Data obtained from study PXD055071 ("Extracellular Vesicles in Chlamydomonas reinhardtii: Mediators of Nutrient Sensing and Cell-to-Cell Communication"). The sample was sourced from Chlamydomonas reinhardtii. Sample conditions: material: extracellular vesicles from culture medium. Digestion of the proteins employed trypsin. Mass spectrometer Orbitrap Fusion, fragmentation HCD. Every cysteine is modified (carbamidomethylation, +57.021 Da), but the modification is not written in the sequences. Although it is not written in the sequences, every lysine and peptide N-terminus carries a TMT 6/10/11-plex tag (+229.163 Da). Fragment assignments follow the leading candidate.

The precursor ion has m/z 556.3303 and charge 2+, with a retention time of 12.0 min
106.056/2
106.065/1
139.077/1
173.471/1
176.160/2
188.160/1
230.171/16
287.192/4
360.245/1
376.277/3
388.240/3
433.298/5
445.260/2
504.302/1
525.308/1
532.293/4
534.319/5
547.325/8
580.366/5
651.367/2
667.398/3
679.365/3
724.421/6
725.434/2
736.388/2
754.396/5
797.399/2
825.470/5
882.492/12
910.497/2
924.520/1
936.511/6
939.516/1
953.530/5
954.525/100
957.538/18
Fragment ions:
* 376.28 = y1
* 433.30 = y2
* 580.37 = y3
* 667.40 = y4
* 724.42 = y5
* 825.47 = y6
* 287.19 = b1
* 388.24 = b2
* 445.26 = b3
* 532.29 = b4
* 679.37 = b5
* 736.39 = b6
* 360.25 = a2
* 504.30 = a4
* 651.37 = a5
* 547.33 = p-H2O^2
* 230.17 = cleaved tag
Rank 1: GTGSFGK
Match probability: 0.99
Modifications: only the fixed ones | Molecular formula: C44[13C]8H84N10[15N]2O14 | Precursor mass error: +1.9 ppm | Explained intensity: 30% | Cleavages seen: 6 of 6 | Measured neutral mass: 1110.646 Da